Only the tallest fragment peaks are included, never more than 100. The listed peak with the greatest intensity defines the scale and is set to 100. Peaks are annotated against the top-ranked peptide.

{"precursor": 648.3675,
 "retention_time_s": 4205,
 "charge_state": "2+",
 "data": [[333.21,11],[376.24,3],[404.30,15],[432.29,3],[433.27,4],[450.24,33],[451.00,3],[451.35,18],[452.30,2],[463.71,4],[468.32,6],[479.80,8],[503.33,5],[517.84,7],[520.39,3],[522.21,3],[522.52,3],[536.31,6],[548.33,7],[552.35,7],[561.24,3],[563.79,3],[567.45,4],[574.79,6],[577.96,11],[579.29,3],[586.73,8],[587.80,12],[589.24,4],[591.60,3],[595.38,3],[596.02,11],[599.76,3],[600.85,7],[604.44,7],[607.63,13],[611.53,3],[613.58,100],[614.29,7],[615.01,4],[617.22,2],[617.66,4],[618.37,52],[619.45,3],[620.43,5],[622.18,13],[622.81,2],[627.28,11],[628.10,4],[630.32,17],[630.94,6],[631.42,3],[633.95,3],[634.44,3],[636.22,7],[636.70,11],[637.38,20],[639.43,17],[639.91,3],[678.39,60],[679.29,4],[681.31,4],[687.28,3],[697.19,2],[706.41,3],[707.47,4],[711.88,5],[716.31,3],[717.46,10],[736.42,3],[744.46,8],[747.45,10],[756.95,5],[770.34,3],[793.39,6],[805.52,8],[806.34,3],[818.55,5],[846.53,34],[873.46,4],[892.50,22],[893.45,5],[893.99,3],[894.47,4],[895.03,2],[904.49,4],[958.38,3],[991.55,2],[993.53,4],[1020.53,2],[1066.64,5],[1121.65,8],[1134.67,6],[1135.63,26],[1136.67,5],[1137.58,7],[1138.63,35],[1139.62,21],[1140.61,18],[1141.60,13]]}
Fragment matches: 450.24 = y4 | 579.29 = y5 +E | 678.39 = y6 +V | 793.39 = y7 +D | 892.50 = y8 +V | 404.30 = b1 +(tmtpro)-V | 503.33 = b2 +V | 618.37 = b3 +D | 717.46 = b4 +V | 846.53 = b5 +E | 993.53 = b6 +F | 1121.65 = b8 +GA | 433.27 = y4-NH3 | 376.24 = a1 | 639.43 = precursor-H2O 2+ | 619.45 = b3 M+1 | 679.29 = y6 M+1 | 893.45 = y8 M+1
Putative IDs:
1. (tmtpro)-VVDVEFGAR (prob. 99%)
Molecular formula: C52[13C]7H95N13[15N]2O17
Calculated monoisotopic mass: 1294.7206 Da
Share of listed intensity explained: 31%
Bond coverage: 7 of 8
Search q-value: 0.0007
Protein match: Methyltransferase FkbM domain-containing protein (KY5_4302, A0A291QBZ5)
Measured neutral mass: 1294.720 Da
Order not fixed by the main ion series: G7-A8

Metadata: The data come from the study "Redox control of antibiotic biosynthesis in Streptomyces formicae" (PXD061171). Species of origin: Streptomyces formicae. Recorded for this sample: material: whole-cell biomass; medium: SFM agar; time: 5 days growth. The digestion used trypsin. Acquisition: CID on Orbitrap Eclipse. Fragments were measured at unit resolution, so match them within 0.5 m/z.